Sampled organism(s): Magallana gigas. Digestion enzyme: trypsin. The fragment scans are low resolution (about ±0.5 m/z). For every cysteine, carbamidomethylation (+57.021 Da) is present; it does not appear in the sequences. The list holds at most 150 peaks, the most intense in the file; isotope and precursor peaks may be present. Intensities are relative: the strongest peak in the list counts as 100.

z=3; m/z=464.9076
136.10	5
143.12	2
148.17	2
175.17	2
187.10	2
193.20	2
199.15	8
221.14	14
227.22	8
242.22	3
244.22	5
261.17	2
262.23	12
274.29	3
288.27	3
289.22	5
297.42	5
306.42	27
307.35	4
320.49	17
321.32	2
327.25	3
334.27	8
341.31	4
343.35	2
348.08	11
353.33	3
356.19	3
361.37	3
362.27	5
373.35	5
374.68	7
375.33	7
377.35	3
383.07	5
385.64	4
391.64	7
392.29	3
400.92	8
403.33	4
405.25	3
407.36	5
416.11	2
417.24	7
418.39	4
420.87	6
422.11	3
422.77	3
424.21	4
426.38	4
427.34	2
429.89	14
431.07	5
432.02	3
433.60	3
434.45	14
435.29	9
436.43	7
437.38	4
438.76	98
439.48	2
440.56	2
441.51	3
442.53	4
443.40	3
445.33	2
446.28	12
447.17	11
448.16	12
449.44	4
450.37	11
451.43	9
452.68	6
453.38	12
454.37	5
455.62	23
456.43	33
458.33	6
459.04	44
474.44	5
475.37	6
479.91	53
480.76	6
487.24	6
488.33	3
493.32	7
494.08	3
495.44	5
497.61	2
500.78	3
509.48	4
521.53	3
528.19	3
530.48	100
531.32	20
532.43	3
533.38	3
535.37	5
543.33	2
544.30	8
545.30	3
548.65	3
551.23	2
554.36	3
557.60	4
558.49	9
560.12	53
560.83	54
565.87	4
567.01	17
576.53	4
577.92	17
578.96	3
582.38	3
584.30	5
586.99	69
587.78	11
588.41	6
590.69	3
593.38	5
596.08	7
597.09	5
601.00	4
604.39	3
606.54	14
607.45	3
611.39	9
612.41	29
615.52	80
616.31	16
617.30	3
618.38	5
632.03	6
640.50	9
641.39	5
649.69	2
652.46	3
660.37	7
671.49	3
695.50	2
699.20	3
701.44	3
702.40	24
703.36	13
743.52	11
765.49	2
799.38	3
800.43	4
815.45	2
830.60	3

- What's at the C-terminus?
  Arginine (R)

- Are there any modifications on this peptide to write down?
  Modifications to report: none.

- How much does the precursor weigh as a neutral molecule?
  Mass (neutral) 1391.701 Da, computed as (m/z − 1.00728) × 3.

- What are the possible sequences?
  YGLTPLHYAAMR
ID confidence: very high
Other contenders: none

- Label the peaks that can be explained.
  y1 (175.17); b2 (221.14); y8+++ (320.49); b3 (334.27); y4 (448.16); precursor-H2O+++ (459.04); y8++ (479.91); y9++ (530.48); y10++ (586.99); y5 (611.39); y11++ (615.52)

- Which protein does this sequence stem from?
  Ion transport domain-containing protein (A0A8W8JLH0), residues 216 to 227; the same sequence is also encoded elsewhere (other genes: 1).

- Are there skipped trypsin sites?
  Missed sites: 0.

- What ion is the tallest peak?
  m/z 530.48: y9++, the last 9 residues (TPLHYAAMR), charge 2+.

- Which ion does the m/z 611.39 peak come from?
  The peak at m/z 611.39 is y5: the last 5 residues (YAAMR), charge 1+.